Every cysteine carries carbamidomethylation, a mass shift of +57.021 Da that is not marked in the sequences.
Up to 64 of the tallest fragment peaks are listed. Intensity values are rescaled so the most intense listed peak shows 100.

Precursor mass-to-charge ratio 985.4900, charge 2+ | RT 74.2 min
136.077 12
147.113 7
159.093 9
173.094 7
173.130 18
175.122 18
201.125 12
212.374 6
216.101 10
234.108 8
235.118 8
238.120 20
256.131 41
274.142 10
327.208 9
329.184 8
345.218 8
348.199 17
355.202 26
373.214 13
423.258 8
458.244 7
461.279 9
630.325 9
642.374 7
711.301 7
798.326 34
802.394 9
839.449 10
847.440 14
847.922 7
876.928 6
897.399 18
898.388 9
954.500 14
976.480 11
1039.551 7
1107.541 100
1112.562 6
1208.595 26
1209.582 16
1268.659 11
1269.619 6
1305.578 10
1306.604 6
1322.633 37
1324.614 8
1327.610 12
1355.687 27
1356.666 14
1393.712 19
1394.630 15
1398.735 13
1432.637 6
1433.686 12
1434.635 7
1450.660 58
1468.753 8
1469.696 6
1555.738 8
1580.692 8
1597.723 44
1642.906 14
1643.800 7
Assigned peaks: 173.094 = b2, 173.130 = int(TV-CO), 175.122 = y1, 201.125 = int(TV), 216.101 = int(NT), 256.131 = b3-H2O, 274.142 = b3, 345.218 = a4, 355.202 = b4-H2O, 373.214 = b4, 630.325 = b7-H2O, 711.301 = y5, 798.326 = y6, 897.399 = y7, 976.480 = prec-H2O++, 1107.541 = y9, 1208.595 = y10, 1305.578 = y11-NH3, 1322.633 = y11, 1433.686 = y13-NH3
Possible identities:
1. ATTVFGANTPIVSCNFDR 99%
Chemical formula: C85H132N24O28S
Precursor error: +14.8 ppm
Bonds covered: 10 of 17
Source protein: Myoferlin (MYOF, Q9NZM1)
Location: 1118-1135
Residues the ladder does not order: A1-T2, F5-A7, P10-I11, C14-D17

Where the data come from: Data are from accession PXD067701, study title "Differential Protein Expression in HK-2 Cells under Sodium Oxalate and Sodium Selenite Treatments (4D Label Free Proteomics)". Organism of origin: Homo sapiens. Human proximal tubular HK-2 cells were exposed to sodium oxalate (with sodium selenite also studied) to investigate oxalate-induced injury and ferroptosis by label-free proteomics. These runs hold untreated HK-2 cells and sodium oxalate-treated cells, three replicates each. Cleaved with trypsin. Fragment spectra were generated by HCD and measured on Q Exactive.